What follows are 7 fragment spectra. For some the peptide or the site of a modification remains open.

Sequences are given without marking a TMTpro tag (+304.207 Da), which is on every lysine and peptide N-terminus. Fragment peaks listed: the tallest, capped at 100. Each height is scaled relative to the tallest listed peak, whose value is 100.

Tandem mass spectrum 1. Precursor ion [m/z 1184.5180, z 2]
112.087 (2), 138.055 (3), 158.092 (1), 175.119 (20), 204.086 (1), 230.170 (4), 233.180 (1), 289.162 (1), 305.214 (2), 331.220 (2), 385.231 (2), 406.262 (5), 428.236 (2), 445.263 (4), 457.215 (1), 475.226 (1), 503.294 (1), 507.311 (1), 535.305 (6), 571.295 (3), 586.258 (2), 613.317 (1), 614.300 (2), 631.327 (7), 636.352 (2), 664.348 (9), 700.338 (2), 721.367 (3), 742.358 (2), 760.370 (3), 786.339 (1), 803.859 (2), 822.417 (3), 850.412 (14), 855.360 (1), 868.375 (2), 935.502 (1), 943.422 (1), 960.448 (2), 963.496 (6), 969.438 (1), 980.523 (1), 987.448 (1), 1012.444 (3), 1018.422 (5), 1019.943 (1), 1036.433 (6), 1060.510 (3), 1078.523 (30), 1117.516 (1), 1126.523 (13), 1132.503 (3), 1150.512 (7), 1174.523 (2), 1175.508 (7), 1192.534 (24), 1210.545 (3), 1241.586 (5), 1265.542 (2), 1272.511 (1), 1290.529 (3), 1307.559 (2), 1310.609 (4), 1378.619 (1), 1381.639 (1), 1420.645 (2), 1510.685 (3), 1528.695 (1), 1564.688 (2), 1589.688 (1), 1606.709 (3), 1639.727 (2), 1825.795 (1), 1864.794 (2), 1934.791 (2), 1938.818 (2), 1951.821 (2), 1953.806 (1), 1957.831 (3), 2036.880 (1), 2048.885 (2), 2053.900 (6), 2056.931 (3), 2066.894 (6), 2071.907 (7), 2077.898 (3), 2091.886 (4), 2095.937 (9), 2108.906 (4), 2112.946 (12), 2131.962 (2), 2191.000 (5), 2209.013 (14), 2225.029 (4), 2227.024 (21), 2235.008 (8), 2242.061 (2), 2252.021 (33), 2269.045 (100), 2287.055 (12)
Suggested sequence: TEEGEIDYS(ph)AEEGENRR
How sure: almost certain
Calculated mass: 2367.0188 Da
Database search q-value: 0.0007
Protein: Heterogeneous nuclear ribonucleoprotein L-like (HNRNPLL, Q8WVV9)
Protein's organism: Homo sapiens
What each peak is:
  175.12 y1
  331.22 y2
  445.26 y3
  631.33 y5
  760.37 y6
  960.45 y8
  406.26 b1
  535.31 b2
  664.35 b3
  721.37 b4
  850.41 b5
  963.50 b6
  1078.52 b7
  1241.59 b8
  158.09 y1-NH3
  428.24 y3-NH3
  613.32 y5-H2O
  614.30 y5-NH3
  742.36 y6-H2O
  943.42 y8-NH3
  1192.53 y10-H3PO4
  1272.51 y10-H2O
  1307.56 y11-H3PO4
  1420.65 y12-H3PO4
  1606.71 y14-H3PO4
  803.86 y14-H3PO4 2+
  868.38 y15-H3PO4 2+
  1864.79 y16-H3PO4
  1060.51 b7-H2O
  1310.61 b9-H3PO4
  1381.64 b10-H3PO4
  1510.69 b11-H3PO4
  1639.73 b12-H3PO4
  1825.80 b14-H3PO4
  2095.94 b16-H3PO4
  507.31 a2
  636.35 a3
  822.42 a5
  935.50 a6
  1175.51 prec-H2O 2+
  457.22 int(GENR)
  112.09 R-NH3 immonium
  305.21 intact tag

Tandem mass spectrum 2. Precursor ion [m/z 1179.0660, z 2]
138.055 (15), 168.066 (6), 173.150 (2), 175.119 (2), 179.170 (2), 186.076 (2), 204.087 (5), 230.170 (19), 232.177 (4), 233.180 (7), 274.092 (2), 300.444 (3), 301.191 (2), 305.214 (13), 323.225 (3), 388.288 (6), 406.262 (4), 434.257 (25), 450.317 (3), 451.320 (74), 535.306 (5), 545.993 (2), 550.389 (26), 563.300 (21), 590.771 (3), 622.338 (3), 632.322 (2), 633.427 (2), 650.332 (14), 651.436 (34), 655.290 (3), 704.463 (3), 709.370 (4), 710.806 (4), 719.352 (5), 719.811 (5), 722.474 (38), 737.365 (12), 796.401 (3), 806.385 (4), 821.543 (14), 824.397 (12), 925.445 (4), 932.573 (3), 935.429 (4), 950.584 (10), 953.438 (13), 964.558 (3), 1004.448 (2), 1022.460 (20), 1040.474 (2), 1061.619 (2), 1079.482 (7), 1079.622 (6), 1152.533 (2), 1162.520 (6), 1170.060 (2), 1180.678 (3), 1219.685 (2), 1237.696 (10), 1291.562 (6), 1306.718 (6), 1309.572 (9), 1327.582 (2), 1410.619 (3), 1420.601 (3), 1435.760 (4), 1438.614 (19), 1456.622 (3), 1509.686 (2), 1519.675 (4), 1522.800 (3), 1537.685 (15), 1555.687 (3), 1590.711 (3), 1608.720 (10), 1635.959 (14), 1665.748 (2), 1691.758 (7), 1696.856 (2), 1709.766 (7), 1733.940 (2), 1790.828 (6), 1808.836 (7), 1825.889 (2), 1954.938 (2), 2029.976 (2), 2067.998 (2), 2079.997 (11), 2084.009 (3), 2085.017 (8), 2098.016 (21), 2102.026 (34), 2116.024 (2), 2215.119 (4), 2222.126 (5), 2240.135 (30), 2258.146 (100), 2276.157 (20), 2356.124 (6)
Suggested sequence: EESSSES(ph)GTEEVATVK
How sure: highly likely
Calculated mass: 2356.1180 Da
Protein: Titin (TTN, Q8WZ42)
Protein's organism: Homo sapiens
What each peak is:
  451.32 y1
  550.39 y2
  651.44 y3
  722.47 y4
  821.54 y5
  950.58 y6
  1079.62 y7
  1180.68 y8
  1237.70 y9
  434.26 b1
  563.30 b2
  650.33 b3
  737.37 b4
  824.40 b5
  953.44 b6
  633.43 y3-H2O
  704.46 y4-H2O
  932.57 y6-H2O
  1061.62 y7-H2O
  1219.69 y9-H2O
  1306.72 y10-H3PO4
  1435.76 y11-H3PO4
  1522.80 y12-H3PO4
  1696.86 y14-H3PO4
  1825.89 y15-H3PO4
  632.32 b3-H2O
  719.35 b4-H2O
  806.39 b5-H2O
  935.43 b6-H2O
  1022.46 b7-H3PO4
  1079.48 b8-H3PO4
  1309.57 b10-H3PO4
  1438.61 b11-H3PO4
  1537.69 b12-H3PO4
  1608.72 b13-H3PO4
  1709.77 b14-H3PO4
  1808.84 b15-H3PO4
  406.26 a1
  535.31 a2
  622.34 a3
  709.37 a4
  796.40 a5
  925.45 a6
  1170.06 prec-H2O 2+
  305.21 intact tag

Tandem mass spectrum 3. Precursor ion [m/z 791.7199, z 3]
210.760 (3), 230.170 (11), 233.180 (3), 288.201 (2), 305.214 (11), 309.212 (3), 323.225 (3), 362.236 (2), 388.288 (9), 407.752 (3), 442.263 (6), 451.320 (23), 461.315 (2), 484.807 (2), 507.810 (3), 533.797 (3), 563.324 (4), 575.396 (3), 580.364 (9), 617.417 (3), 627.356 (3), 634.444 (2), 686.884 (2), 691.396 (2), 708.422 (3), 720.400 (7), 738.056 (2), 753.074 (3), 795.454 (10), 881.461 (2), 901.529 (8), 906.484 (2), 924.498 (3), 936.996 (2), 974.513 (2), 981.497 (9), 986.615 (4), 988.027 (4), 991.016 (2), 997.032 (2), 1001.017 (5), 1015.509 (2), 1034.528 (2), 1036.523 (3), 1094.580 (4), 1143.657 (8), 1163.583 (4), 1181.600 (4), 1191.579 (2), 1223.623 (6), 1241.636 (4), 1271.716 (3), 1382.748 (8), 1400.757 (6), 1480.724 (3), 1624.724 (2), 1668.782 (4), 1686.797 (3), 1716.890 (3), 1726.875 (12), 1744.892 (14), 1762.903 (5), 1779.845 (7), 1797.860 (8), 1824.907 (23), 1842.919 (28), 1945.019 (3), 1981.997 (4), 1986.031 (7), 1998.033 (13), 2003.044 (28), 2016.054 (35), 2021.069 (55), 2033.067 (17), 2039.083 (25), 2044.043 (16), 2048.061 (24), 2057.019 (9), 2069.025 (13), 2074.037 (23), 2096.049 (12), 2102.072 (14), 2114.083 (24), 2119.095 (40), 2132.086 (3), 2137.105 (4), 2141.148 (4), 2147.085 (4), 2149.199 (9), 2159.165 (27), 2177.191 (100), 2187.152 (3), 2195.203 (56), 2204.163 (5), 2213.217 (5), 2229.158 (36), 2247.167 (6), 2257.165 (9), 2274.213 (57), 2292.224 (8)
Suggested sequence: RRS(ph)QSIEQES(ph)QEK
How sure: about even
Other contenders: RRS(ph)QS(ph)IEQESQEK - about even
These differ only in where the modification sits.
Protein: Pre-mRNA-splicing factor 38B (PRPF38B, Q5VTL8)
Protein's organism: Homo sapiens
What each peak is, assuming the first:
  451.32 y1
  580.36 y2
  708.42 y3
  461.32 b1
  617.42 b2
  309.21 b2 2+
  1241.64 b7
  691.40 y3-NH3
  906.48 y5-H3PO4
  1163.58 y7-H3PO4
  407.75 b4-H3PO4 2+
  901.53 b5-H3PO4
  981.50 b5-H2O
  1094.58 b6-H2O
  507.81 b6-H3PO4 2+
  1143.66 b7-H3PO4
  1223.62 b7-H2O
  1271.72 b8-H3PO4
  1400.76 b9-H3PO4
  1480.72 b9-H2O
  305.21 intact tag

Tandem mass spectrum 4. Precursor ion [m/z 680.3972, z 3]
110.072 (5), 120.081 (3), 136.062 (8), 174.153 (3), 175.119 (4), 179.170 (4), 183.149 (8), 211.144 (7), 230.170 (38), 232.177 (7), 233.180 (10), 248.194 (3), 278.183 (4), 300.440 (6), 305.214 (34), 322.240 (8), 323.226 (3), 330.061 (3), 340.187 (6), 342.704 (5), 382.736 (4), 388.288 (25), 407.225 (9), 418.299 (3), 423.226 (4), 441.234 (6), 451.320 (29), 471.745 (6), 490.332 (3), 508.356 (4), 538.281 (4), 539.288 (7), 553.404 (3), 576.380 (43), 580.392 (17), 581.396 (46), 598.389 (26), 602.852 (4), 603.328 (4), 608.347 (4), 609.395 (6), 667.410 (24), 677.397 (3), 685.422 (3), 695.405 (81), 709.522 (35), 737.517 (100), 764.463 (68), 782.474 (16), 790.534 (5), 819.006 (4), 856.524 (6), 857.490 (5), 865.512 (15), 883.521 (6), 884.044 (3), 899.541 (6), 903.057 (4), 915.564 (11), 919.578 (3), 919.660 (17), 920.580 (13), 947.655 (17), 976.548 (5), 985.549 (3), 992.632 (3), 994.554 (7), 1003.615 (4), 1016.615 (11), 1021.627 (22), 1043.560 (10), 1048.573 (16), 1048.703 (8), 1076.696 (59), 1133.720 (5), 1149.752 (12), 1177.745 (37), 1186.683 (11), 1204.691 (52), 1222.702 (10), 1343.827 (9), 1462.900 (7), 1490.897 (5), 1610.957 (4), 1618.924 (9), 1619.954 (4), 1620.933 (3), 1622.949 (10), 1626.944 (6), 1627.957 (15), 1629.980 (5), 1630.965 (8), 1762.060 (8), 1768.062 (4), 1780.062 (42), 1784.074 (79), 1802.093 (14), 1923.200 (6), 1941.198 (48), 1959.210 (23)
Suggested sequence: KPLETPS(ph)FK
How sure: highly likely
Other contenders: KPLET(ph)PSFK - less likely
These differ only in where the modification sits.
Calculated mass: 2038.1686 Da
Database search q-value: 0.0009
Protein: Xin actin-binding repeat-containing protein 1 (XIRP1, Q702N8)
Protein's organism: Homo sapiens
What each peak is, assuming the first:
  451.32 y1
  598.39 y2
  737.52 b1
  947.66 b3
  1076.70 b4
  1177.75 b5
  667.41 y3-H3PO4
  764.46 y4-H3PO4
  382.74 y4-H3PO4 2+
  865.51 y5-H3PO4
  994.55 y6-H3PO4
  1204.69 y8-H3PO4
  602.85 y8-H3PO4 2+
  1343.83 b7-H3PO4
  1490.90 b8-H3PO4
  709.52 a1
  919.66 a3
  1048.70 a4
  1149.75 a5
  340.19 int(PLE)
  441.23 int(PLET)
  120.08 F immonium
  305.21 intact tag

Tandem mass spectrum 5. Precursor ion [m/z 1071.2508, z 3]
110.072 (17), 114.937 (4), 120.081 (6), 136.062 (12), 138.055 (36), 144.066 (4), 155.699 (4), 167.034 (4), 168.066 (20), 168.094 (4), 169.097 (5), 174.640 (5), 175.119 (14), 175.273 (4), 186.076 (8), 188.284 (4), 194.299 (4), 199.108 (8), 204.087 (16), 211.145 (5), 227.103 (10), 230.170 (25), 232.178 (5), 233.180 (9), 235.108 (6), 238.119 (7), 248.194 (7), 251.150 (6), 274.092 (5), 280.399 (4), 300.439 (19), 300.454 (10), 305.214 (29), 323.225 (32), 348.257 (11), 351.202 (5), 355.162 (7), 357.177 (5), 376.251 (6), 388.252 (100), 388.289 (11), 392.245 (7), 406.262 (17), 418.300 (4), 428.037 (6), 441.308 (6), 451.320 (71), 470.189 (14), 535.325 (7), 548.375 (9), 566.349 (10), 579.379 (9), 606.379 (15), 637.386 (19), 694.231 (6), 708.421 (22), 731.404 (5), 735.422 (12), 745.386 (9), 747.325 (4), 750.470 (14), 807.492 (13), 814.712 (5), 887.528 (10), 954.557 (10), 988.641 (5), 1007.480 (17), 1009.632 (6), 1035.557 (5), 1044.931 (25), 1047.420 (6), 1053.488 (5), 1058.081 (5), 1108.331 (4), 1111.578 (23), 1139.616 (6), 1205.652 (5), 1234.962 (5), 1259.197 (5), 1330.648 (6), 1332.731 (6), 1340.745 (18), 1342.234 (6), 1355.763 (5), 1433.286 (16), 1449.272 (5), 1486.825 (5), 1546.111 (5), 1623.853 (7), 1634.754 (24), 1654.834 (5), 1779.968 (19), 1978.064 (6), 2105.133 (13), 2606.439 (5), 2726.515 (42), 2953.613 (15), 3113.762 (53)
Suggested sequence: T(ph)PILAINPIDRPGEPENLHIADK
How sure: highly likely
Calculated mass: 3210.7299 Da
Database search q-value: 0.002
Protein: Titin (TTN, Q8WZ42)
Protein's organism: Homo sapiens
What each peak is:
  451.32 y1
  566.35 y2
  637.39 y3
  750.47 y4
  887.53 y5
  1340.75 y9
  1623.85 y12
  1779.97 y13
  2105.13 y16
  2726.52 y22
  1009.63 b7-H3PO4
  357.18 int(ENL)
  470.19 int(EPEN)
  110.07 H immonium
  305.21 intact tag

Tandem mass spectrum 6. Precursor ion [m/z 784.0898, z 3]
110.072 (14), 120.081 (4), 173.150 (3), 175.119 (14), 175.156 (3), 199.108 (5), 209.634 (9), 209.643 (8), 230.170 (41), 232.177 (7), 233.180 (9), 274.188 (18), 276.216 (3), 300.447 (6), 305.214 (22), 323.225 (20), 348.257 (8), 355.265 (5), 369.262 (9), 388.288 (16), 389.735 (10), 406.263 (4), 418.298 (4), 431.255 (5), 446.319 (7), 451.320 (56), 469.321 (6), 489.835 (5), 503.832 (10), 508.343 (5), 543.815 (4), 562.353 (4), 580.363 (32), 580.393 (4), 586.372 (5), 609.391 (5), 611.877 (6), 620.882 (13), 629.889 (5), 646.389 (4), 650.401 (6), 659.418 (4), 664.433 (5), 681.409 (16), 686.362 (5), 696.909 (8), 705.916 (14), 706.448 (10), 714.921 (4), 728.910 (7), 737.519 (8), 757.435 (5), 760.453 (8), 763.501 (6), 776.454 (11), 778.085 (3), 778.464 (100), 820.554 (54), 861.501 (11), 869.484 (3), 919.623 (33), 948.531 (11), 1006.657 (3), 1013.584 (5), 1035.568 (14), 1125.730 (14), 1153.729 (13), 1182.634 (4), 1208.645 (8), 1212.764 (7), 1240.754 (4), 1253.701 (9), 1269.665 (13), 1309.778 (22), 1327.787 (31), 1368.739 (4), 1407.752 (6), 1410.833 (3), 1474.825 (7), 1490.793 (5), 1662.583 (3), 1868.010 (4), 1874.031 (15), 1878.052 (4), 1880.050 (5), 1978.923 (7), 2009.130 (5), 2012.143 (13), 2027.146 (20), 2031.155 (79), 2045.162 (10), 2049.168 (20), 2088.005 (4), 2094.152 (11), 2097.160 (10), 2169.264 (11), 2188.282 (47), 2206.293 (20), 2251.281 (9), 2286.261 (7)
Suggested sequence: KTVS(ph)FSSM(ox)PTEK
How sure: more likely than not
Other contenders: KTVSFS(ph)SM(ox)PTEK - less likely; KTVSFSS(ph)M(ox)PTEK - less likely
These differ only in where the modification sits.
Protein: Inactive phospholipase C-like protein 2 (PLCL2, Q9UPR0)
Protein's organism: Homo sapiens
What each peak is, assuming the first:
  451.32 y1
  580.36 y2
  681.41 y3
  778.46 y4
  389.74 y4 2+
  737.52 b1
  369.26 b1 2+
  469.32 b3 2+
  562.35 y2-H2O
  760.45 y4-H2O
  861.50 y5-CH4SO
  948.53 y6-CH4SO
  1035.57 y7-CH4SO
  1182.63 y8-CH4SO
  820.55 b2-H2O
  919.62 b3-H2O
  1006.66 b4-H3PO4
  503.83 b4-H3PO4 2+
  543.82 b4-H2O 2+
  1153.73 b5-H3PO4
  1240.75 b6-H3PO4
  620.88 b6-H3PO4 2+
  1327.79 b7-H3PO4
  1407.75 b7-H2O
  1474.83 b8-H3PO4
  778.09 prec-H2O 3+
  120.08 F immonium
  305.21 intact tag

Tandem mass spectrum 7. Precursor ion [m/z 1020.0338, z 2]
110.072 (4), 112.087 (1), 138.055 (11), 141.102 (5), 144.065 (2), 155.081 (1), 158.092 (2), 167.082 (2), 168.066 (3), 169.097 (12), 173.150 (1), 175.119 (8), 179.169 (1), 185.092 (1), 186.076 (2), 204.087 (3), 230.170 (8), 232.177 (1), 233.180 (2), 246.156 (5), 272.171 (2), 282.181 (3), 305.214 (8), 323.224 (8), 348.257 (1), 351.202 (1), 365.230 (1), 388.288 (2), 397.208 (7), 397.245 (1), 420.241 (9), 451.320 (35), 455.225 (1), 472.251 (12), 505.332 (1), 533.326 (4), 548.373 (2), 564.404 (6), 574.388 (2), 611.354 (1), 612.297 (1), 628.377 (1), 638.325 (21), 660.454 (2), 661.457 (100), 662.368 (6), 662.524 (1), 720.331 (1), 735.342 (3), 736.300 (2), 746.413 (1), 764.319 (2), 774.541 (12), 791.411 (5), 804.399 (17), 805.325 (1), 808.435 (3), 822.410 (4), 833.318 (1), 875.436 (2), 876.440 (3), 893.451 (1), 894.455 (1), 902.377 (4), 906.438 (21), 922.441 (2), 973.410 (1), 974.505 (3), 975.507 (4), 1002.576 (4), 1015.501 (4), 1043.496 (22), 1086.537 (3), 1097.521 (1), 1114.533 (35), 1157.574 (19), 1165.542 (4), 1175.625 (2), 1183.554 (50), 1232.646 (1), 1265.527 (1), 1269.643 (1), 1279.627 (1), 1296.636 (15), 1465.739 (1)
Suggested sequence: DIEEAIQEY(ph)LK
How sure: highly likely
Calculated mass: 2038.0521 Da
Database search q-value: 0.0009
Protein: Protein phosphatase 1 regulatory subunit 26 (PPP1R26, Q5T8A7)
Protein's organism: Homo sapiens
What each peak is:
  451.32 y1
  564.40 y2
  420.24 b1
  533.33 b2
  662.37 b3
  791.41 b4
  505.33 a2
  305.21 intact tag

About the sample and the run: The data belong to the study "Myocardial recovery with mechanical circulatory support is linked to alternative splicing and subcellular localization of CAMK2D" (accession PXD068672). The sample was sourced from Homo sapiens. Proteins were subjected to digestion with trypsin. Run on Q Exactive HF-X. Processing: isotope clusters collapsed and converted to charge 1; other peaks left as measured.